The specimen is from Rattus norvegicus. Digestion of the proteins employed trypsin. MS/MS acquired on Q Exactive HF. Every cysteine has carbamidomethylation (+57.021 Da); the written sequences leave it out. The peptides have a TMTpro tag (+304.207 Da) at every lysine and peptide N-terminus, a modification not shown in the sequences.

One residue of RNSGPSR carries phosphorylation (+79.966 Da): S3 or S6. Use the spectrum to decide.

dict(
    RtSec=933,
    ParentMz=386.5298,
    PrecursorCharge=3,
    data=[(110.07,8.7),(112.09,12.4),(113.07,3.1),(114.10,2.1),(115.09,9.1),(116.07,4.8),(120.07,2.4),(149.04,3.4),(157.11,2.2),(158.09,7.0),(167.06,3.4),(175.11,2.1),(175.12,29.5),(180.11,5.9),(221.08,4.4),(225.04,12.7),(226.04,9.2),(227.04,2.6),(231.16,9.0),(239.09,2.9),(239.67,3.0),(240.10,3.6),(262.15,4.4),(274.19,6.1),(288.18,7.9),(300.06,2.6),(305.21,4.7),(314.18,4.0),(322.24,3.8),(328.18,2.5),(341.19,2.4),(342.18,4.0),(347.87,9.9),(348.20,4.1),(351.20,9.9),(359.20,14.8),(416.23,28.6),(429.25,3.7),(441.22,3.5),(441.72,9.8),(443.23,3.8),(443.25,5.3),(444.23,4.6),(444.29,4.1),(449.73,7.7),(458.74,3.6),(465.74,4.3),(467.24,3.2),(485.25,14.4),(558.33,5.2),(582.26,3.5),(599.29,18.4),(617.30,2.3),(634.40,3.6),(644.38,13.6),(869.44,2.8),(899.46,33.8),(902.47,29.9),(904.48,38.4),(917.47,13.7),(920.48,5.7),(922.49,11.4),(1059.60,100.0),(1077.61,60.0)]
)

When tested against y3²⁺ at 180.11, y3 at 359.20 and y4 at 416.23, the placement at S3 holds and the placement at S6 does not. It sits on S3: RNS[Phospho]GPSR.

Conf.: near certain
Matched peaks:
- 112.09: Imm-R-NH3
- 157.11: y1-H2O
- 158.09: y1-NH3
- 175.12: y1
- 180.11: y3²⁺
- 231.16: b1²⁺
- 262.15: y2
- 288.18: b2²⁺
- 305.21: cleaved tag
- 341.19: y3-H2O
- 342.18: y3-NH3
- 351.20: b4-H3PO4²⁺
- 359.20: y3
- 416.23: y4
- 443.25: b6-H3PO4²⁺
- 485.25: y5-H3PO4
- 558.33: b2-NH3
- 599.29: y6-H3PO4
- 644.38: b3-H3PO4